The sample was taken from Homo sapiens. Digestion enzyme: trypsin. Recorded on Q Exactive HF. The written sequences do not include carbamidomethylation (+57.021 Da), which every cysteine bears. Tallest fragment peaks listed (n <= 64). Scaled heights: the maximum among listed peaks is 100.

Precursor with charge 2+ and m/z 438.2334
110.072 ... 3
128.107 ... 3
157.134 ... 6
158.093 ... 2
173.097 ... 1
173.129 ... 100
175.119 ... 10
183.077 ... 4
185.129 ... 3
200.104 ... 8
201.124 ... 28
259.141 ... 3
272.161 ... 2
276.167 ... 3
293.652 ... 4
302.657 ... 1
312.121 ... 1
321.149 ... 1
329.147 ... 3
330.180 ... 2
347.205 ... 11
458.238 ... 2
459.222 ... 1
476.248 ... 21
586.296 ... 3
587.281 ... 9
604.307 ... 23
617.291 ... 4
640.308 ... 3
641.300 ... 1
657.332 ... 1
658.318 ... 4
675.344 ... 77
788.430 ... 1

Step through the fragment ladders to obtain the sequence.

Precursor m/z 438.2334, charge 2+, neutral mass 874.452 Da.

Stepping through the y ions from the C-terminus, beginning from water plus a proton (19.018):
y1 175.119: +156.101 = R
y2 276.167: +101.048 = T
y3 347.205: +71.038 = A
y4 476.248: +129.043 = E
y5 604.307: +128.059 = Q
y6 675.344: +71.037 = A
y7 788.430: +113.086 = L/I
From the final y ion to the full peptide (MH+): 87.03 = S

b fragments, read from the N-terminus, starting with one proton (1.007):
b2 201.124: +200.117 = possibly L/I + S, or T + V (order not shown)
b3 272.161: +71.037 = A

The peptide comes out as SLAQEATR, calculated mass 874.451 Da. The steps do not tell L from I, so the letters chosen there are not shown by the ladders.

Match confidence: 99%
Fragment annotation:
  175.119 y1
  276.167 y2
  347.205 y3
  476.248 y4
  604.307 y5
  302.657 y5^2
  675.344 y6
  788.430 y7
  201.124 b2
  272.161 b3
  158.093 y1-17
  259.141 y2-17
  330.180 y3-17
  458.238 y4-18
  459.222 y4-17
  586.296 y5-18
  587.281 y5-17
  293.652 y5-18^2
  657.332 y6-18
  658.318 y6-17
  173.129 a2
  157.134 internal LA-28
  185.129 internal LA
  200.104 internal AQ
  329.147 internal AQE